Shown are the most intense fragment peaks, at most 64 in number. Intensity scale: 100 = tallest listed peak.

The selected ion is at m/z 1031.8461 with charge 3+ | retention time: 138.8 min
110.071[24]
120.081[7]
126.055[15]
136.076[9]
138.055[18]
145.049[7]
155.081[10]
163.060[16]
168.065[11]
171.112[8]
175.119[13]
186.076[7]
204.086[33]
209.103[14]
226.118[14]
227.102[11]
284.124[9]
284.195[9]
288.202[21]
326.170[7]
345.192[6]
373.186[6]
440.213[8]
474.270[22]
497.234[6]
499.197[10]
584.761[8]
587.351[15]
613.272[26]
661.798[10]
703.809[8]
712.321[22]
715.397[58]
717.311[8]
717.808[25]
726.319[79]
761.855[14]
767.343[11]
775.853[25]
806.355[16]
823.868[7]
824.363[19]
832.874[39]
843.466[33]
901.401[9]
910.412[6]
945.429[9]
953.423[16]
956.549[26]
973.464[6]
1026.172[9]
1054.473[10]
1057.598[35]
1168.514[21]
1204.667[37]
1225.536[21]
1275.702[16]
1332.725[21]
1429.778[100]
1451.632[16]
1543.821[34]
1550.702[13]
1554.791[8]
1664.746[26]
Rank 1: HADRYYFTNGPEVNPGAFTLQQLGEIR (very strong, 99%)
Modified residues: none | Bond coverage: 20 of 26 | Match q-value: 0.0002 | Stretches of unproven order: H1-A2, D3-Y6, G24-E25
Labelled peaks: 175.119 is y1+, 288.202 is y2+, 474.270 is y4+, 587.351 is y5+, 843.466 is y7+, 956.549 is y8+, 1057.598 is y9+, 1204.667 is y10+, 1275.702 is y11+, 1332.725 is y12+, 1429.778 is y13+, 1543.821 is y14+, 209.103 is b2+, 806.355 is b6+, 953.423 is b7+, 1054.473 is b8+, 1168.514 is b9+, 584.761 is b9++, 1225.536 is b10+, 613.272 is b10++, 661.798 is b11++, 1451.632 is b12+, 726.319 is b12++, 1550.702 is b13+, 775.853 is b13++, 1664.746 is b14+, 832.874 is b14++, 945.429 is b17++, 717.311 is b12-H2O++, 717.808 is b12-NH3++, 767.343 is b13-NH3++, 823.868 is b14-H2O++, 824.363 is b14-NH3++, 901.401 is b16-NH3++, 1026.172 is parent-NH3+++, 155.081 is internal-GP, 171.112 is internal-LG, 226.118 is internal-PGA, 227.102 is internal-PE, 284.124 is internal-GPE, 326.170 is internal-PEV, 373.186 is internal-PGAF, 440.213 is internal-PEVN, 110.071 is immonium H, 120.081 is immonium F, 136.076 is immonium Y

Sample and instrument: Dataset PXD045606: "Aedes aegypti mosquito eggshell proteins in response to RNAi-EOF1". The sample was prepared from Aedes aegypti aegypti. The sample: material: eggshell from mature ovarian follicles; extract: 6 M guanidine hydrochloride extraction, gel band; time: 4 days after blood meal. Enzyme: trypsin. Spectrometer: Q Exactive Plus.